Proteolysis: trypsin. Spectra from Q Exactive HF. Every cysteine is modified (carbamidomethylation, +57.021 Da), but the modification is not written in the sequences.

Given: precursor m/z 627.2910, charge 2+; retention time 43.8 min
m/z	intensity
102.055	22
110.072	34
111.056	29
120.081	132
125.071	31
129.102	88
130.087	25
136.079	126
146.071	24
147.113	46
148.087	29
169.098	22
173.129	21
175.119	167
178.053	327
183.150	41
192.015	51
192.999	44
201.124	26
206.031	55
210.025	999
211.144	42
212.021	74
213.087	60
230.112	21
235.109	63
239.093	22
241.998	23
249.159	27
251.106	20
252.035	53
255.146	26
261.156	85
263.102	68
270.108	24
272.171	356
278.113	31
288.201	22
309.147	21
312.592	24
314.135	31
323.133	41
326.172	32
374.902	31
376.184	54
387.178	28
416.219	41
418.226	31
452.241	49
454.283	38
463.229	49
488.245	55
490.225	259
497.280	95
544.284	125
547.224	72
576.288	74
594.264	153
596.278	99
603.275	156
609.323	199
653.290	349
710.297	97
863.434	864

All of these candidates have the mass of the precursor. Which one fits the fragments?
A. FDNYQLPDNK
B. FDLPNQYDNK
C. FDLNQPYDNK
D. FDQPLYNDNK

D, which is FDQPLYNDNK. b and y ions matched in the spectrum: 4 for A, 4 for B, 5 for C and 7 for D.

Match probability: 99%
Assigned peaks:
y1	147.113
y2	261.156
y3	376.184
y4	490.225
y5	653.290
y7	863.434
b2	263.102
y1-H2O	129.102
y1-NH3	130.087
a2	235.109
PLYND internal	603.275
Imm-F	120.081